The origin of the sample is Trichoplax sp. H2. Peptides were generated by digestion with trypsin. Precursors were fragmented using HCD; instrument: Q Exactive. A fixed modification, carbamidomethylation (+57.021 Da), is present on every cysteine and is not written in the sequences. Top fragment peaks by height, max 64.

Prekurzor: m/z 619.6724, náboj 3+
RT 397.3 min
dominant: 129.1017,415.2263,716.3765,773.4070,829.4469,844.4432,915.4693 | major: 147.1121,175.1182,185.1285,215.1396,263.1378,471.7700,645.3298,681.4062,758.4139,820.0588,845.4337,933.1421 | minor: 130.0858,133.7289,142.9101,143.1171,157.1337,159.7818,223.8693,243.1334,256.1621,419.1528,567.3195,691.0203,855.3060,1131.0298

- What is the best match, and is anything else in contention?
  M(+15.99)AEAILLAIAAGPETLEK, confident

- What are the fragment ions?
  147.1121 → y1 +K
716.3765 → y6
773.4070 → y7 +G
844.4432 → y8 +A
915.4693 → y9 +A
419.1528 → b4
645.3298 → b6 +IL
758.4139 → b7 +L
829.4469 → b8 +A
129.1017 → y1-H2O
130.0858 → y1-NH3
157.1337 → int(AI-CO)
185.1285 → int(AI)
215.1396 → int(TL)
243.1334 → int(LE)

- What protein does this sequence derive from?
  Sec16 Sec23-binding domain-containing protein (TRIADDRAFT_64202, B3S631, Trichoplax adhaerens), residues 466 to 483.

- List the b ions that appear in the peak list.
  b4, b6, b7 and b8.